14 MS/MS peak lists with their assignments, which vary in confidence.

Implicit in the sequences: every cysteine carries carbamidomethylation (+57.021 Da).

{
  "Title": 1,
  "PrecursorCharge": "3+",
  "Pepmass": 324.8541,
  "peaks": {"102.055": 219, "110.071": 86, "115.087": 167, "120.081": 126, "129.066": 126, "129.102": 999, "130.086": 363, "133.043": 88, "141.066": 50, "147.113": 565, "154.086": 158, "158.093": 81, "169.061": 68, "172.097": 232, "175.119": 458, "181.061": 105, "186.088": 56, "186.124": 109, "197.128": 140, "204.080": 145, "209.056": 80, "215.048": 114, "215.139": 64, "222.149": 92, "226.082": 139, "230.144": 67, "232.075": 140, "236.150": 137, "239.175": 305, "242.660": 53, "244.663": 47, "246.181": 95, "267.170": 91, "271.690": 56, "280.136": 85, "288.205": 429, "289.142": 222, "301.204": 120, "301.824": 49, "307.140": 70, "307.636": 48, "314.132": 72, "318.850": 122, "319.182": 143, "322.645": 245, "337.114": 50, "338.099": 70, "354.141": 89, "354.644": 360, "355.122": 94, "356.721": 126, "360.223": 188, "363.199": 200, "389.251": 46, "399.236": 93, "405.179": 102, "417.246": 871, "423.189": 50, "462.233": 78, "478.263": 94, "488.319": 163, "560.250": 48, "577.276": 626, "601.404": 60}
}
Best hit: QNELKNVK, very likely
Explained peaks: E immonium 102.055, y1-H2O 129.102, y1-NH3 130.086, y1 147.113, b2-NH3 226.082, y4-NH3++ 236.150, y4++ 244.663, y2 246.181, y5++ 301.204, prec-H2O+++ 318.850, prec-NH3+++ 319.182, b3-H2O 354.141, b3-NH3 355.122, y6-H2O++ 356.721, y3 360.223, y4 488.319, y5 601.404

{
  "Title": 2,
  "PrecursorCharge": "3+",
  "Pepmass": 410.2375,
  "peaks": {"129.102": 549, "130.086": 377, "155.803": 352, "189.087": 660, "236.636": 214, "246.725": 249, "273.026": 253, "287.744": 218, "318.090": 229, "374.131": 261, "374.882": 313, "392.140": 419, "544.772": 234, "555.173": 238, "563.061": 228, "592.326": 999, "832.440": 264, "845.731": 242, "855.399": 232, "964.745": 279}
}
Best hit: unknown

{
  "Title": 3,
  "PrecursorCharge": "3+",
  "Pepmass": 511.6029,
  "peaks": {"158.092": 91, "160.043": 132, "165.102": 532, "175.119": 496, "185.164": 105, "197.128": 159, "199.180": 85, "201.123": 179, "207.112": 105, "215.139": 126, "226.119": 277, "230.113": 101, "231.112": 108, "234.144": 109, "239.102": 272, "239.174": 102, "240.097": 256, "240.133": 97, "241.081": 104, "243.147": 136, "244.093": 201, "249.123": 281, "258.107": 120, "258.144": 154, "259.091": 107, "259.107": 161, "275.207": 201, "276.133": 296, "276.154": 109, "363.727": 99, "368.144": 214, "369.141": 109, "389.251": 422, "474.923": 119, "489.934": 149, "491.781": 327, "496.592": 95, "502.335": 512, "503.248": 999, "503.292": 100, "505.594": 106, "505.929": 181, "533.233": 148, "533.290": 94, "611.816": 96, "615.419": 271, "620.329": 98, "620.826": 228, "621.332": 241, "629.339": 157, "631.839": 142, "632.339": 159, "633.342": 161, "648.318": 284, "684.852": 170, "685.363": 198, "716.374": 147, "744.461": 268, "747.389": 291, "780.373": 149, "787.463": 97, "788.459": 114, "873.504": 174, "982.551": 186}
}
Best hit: unknown

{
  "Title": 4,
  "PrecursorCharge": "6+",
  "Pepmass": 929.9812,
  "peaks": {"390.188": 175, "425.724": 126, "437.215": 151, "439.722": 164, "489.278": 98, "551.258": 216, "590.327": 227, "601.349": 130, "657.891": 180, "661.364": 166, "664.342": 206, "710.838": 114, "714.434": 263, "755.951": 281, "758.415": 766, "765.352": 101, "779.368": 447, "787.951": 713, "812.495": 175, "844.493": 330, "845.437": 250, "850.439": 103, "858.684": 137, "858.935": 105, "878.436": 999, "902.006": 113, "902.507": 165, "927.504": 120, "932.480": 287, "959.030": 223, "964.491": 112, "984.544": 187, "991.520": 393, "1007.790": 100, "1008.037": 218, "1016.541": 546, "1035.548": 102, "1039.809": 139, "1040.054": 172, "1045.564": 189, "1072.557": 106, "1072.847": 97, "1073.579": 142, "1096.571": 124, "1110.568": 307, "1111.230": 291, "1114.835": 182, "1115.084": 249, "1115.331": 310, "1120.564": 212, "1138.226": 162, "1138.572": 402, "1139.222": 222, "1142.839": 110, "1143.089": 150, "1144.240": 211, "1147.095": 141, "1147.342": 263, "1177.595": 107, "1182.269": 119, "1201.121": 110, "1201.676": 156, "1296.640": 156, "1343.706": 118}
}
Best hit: not identified

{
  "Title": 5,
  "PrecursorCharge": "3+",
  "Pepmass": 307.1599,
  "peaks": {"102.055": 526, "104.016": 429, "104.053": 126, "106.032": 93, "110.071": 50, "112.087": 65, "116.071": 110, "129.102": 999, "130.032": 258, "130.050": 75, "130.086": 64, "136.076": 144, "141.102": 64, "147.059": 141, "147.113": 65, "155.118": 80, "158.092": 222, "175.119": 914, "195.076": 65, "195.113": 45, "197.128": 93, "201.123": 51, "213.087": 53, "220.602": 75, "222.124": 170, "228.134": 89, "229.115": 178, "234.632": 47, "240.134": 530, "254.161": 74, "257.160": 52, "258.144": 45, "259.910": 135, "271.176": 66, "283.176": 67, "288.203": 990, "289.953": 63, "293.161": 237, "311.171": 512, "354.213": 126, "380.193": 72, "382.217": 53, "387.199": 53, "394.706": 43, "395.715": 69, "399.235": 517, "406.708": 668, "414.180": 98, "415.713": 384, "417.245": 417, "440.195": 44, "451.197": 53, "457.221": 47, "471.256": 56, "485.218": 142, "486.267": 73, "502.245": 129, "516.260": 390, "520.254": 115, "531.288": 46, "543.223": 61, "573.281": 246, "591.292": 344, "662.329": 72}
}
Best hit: none found

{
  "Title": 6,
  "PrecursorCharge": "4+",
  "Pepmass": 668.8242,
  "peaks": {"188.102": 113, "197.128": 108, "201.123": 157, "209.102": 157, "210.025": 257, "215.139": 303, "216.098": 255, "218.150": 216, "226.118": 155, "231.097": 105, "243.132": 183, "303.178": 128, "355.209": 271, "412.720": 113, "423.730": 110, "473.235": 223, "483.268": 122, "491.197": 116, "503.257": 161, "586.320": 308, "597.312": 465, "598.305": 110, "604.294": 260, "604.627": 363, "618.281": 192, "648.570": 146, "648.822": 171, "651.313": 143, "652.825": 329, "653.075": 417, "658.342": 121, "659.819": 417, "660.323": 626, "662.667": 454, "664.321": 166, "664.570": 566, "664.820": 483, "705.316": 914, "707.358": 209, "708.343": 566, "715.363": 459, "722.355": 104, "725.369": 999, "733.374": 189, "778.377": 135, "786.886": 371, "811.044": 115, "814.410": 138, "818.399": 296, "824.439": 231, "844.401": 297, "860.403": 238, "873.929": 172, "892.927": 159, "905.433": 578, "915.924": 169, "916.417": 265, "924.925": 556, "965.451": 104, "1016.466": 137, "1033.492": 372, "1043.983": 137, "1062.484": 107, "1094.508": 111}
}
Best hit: no confident match

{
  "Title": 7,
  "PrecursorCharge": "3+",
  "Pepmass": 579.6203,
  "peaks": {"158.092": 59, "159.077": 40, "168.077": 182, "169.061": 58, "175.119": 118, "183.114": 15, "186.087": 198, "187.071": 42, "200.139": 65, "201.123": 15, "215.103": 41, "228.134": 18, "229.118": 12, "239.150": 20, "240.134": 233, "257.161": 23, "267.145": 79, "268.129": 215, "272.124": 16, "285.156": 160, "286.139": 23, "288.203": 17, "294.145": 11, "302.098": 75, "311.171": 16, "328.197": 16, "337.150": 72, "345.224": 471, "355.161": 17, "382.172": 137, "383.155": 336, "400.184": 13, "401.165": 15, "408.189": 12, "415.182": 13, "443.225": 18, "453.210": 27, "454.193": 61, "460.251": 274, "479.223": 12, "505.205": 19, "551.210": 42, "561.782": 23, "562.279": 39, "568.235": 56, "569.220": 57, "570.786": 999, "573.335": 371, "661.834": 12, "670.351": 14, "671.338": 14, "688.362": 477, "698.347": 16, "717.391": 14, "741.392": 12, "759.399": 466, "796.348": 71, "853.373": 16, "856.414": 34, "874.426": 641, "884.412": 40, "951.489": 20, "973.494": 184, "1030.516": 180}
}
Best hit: no reliable match

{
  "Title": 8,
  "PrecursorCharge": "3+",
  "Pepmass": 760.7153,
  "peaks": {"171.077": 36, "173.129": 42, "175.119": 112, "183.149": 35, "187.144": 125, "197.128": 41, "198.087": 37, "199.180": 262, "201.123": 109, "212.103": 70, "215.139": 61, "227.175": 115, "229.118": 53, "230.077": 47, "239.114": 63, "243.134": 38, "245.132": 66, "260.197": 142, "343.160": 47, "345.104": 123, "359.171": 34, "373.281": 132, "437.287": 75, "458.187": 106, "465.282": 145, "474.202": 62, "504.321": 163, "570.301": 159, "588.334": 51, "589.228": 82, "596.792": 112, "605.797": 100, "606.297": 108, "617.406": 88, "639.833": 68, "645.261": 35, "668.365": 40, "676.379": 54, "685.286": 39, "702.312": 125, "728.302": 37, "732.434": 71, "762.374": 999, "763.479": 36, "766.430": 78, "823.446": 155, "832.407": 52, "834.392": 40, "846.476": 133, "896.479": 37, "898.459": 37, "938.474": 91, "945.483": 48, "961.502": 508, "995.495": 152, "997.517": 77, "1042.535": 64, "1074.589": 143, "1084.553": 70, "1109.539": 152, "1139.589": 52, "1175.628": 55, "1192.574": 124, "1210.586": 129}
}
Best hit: no reliable match

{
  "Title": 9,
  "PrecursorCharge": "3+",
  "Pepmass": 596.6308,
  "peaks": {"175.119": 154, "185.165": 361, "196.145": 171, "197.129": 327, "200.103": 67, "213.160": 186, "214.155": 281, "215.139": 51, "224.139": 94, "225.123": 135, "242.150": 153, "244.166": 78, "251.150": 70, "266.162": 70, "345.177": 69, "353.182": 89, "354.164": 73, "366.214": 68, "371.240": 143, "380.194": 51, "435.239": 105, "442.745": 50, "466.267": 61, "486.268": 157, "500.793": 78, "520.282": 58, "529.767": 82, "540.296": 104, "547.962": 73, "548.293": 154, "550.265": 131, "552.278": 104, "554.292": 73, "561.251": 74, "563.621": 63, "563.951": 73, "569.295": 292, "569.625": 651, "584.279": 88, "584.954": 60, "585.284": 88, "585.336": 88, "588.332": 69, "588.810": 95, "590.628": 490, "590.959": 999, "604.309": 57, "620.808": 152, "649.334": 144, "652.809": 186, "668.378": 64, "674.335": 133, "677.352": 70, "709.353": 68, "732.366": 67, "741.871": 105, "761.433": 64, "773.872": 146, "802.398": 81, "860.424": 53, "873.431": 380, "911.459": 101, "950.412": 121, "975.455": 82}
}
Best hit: QLELHKDQM[Oxidation]VDIM[Oxidation]R, near certain
Explained peaks: y1 175.119, a2 214.155, b2-H2O 224.139, b2-NH3 225.123, b2 242.150, b3-H2O 353.182, b3-NH3 354.164, b6-H2O++ 366.214, y3-CH4SO 371.240, ELH internal 380.194, y3 435.239, b4-H2O 466.267, y4-CH4SO 486.268, y4 550.265, y9-CH4SO++ 552.278, y9++ 584.279, y5-CH4SO 585.336, prec-H2O+++ 590.628, prec-NH3+++ 590.959, b5-NH3 604.309, y10-CH4SO++ 620.808, y5 649.334, y10++ 652.809, y11-CH4SO++ 677.352, y11++ 709.353, y6-CH4SO 732.366, y12-CH4SO++ 741.871, y12++ 773.872, y7-CH4SO 860.424, y8-CH4SO 975.455

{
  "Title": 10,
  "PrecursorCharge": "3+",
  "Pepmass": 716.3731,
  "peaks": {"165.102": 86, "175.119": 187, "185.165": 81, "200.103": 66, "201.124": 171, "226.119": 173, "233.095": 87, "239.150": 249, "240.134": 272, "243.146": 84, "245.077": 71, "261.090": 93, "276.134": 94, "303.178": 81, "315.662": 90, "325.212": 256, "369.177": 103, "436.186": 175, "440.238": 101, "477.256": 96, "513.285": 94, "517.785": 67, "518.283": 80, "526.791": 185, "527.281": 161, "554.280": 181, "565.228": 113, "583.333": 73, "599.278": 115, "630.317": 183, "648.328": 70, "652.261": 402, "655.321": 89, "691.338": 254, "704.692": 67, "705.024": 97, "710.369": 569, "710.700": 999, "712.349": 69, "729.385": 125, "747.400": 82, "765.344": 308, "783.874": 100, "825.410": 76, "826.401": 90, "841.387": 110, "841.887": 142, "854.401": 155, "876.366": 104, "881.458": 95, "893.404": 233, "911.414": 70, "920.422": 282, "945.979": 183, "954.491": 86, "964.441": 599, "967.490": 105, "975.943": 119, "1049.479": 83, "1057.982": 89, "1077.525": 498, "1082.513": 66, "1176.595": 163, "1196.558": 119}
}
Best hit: QKETELNKVIAQLSECEK, near certain
Explained peaks: AQ internal 200.103, LS internal 201.124, b2-H2O 239.150, b2-NH3 240.134, NK internal 243.146, b3-NH3 369.177, y3 436.186, b8-H2O++ 477.256, b9-H2O++ 526.791, b9-NH3++ 527.281, y4 565.228, b10-H2O++ 583.333, y5 652.261, prec-H2O+++ 710.369, prec-NH3+++ 710.700, b6-NH3 712.349, y6 765.344, b7-H2O 825.410, b7-NH3 826.401, y15++ 881.458, y7 893.404, y16++ 945.979, b8-NH3 954.491, y8 964.441, y9 1077.525, y10 1176.595

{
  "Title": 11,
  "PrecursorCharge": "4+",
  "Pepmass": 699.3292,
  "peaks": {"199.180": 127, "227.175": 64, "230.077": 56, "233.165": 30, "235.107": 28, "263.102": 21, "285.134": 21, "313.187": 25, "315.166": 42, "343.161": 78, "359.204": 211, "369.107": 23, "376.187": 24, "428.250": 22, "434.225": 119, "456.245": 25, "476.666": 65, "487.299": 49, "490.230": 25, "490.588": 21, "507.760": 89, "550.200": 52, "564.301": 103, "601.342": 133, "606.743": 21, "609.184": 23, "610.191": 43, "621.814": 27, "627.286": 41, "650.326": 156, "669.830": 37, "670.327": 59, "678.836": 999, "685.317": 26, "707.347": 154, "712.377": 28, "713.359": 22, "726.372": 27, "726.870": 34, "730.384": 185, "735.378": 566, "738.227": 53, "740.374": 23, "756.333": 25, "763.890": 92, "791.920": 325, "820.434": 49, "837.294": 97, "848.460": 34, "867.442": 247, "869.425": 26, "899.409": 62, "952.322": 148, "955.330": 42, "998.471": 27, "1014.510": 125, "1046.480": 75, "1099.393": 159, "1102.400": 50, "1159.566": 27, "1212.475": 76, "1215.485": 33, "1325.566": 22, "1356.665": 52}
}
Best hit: no peptide assigned

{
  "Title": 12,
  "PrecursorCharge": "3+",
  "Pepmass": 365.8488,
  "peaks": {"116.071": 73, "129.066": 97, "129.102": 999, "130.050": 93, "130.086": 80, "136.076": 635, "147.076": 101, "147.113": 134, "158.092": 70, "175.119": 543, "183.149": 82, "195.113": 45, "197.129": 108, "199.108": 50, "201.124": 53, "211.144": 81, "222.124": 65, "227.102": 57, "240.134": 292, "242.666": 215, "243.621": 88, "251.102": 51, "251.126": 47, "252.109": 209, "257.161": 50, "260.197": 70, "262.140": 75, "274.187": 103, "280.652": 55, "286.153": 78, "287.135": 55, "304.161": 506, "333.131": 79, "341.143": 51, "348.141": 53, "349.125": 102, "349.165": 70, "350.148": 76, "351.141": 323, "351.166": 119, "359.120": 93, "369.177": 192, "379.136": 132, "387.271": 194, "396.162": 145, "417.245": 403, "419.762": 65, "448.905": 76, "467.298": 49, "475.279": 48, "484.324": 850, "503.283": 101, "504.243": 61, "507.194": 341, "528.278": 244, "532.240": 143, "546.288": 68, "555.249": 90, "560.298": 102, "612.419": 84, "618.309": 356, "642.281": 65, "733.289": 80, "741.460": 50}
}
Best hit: EKEYEIER, very likely
Explained peaks: Y immonium 136.076, y1-NH3 158.092, y1 175.119, b2-H2O 240.134, y2-H2O 286.153, y2-NH3 287.135, y2 304.161, b3-H2O 369.177, y3 417.245, y4-H2O 528.278, b4-H2O 532.240, y4 546.288

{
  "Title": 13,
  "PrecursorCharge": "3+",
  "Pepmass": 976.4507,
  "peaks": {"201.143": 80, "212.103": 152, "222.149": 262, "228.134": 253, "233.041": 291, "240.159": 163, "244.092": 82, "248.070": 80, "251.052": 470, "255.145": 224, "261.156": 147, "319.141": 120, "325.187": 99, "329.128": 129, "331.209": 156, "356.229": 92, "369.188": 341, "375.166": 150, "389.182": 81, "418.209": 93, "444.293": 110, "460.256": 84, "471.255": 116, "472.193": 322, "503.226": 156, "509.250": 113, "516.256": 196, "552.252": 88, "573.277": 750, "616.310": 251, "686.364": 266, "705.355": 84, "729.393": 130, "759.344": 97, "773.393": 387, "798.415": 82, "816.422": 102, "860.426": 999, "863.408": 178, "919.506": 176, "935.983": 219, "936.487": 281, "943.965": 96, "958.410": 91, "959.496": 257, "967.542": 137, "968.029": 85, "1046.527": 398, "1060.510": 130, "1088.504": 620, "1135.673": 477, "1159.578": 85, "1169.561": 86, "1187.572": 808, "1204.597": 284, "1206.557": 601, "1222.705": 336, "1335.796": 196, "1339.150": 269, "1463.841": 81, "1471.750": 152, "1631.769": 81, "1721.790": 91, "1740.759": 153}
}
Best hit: no confident match

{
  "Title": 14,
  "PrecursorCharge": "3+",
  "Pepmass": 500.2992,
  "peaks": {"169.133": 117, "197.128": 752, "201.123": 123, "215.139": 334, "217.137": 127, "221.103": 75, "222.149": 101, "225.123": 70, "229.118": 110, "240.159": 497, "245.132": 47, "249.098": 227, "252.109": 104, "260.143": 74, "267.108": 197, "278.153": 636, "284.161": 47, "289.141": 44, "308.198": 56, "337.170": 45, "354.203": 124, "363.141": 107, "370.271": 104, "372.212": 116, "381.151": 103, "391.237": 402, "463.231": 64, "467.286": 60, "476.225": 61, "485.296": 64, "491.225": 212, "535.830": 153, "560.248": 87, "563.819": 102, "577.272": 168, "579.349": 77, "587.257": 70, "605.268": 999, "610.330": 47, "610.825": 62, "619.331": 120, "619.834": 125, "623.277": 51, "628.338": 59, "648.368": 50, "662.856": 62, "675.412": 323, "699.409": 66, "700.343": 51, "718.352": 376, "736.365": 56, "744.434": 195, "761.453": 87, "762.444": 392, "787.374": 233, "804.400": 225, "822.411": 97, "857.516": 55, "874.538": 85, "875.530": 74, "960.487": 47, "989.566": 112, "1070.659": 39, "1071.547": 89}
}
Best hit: IDISPVLLQKGSTK, very likely
Explained peaks: a2 201.123, b2 229.118, y10++ 535.830, y11++ 579.349, y6 648.368, y7 761.453, y8-NH3 857.516, y8 874.538, y10 1070.659

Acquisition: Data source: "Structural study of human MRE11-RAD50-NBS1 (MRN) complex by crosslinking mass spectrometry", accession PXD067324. Sample organism: Homo sapiens. The proteins were cleaved with trypsin. The experiment used Orbitrap Exploris 480 as its mass spectrometer. These are deconvoluted peaks, so an ion of higher charge, the precursor included, can appear at its 1+ m/z.